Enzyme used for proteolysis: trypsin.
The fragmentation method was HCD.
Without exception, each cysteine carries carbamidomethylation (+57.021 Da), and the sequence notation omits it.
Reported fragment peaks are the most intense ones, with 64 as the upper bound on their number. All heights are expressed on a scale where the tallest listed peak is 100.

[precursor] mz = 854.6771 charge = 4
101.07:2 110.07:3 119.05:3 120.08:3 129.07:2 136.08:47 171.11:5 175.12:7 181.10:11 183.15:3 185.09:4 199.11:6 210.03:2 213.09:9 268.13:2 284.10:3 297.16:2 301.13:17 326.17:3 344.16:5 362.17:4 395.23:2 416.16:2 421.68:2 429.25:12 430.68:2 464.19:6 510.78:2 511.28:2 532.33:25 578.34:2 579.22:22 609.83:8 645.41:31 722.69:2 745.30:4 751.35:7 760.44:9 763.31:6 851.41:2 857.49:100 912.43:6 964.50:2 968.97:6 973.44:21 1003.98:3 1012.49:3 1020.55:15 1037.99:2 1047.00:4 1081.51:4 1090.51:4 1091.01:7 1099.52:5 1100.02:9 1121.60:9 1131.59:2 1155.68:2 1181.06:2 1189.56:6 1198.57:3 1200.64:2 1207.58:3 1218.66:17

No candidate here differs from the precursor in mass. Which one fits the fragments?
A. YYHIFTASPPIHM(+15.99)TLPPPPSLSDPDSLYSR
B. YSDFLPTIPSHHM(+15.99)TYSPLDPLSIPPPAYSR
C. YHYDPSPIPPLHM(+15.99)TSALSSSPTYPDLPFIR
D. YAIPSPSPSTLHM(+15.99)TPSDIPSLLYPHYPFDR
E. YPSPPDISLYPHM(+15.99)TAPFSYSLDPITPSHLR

Answer: C (YHYDPSPIPPLHM(+15.99)TSALSSSPTYPDLPFIR).

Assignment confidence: 99%
Annotated peaks: 110.07 [immonium H], 120.08 [immonium F], 136.08 [immonium Y], 171.11 [internal PT-CO], 175.12 [y1], 181.10 [internal PT-H2O], 185.09 [internal PS], 199.11 [internal PT], 213.09 [internal DP], 301.13 [b2], 326.17 [internal PDL], 344.16 [internal PTY-H2O], 362.17 [internal PTY], 395.23 [internal PSPI], 416.16 [internal HYD], 421.68 [b7-H2O++], 429.25 [y7++], 430.68 [b7++], 464.19 [b3], 510.78 [y8++], 511.28 [y8++ isotope], 532.33 [y4], 579.22 [b4], 609.83 [y10++], 645.41 [y5], 745.30 [b6-H2O], 760.44 [y6], 763.31 [b6], 857.49 [y7], 912.43 [b16++], 968.97 [b17++], 973.44 [b8], 1012.49 [b18++], 1020.55 [y8], 1047.00 [b19-H2O++], 1090.51 [b20-H2O++], 1091.01 [b20-H2O++ isotope], 1099.52 [b20++], 1100.02 [b20++ isotope], 1121.60 [y9], 1189.56 [b22-H2O++], 1198.57 [b22++], 1200.64 [y10-H2O], 1218.66 [y10]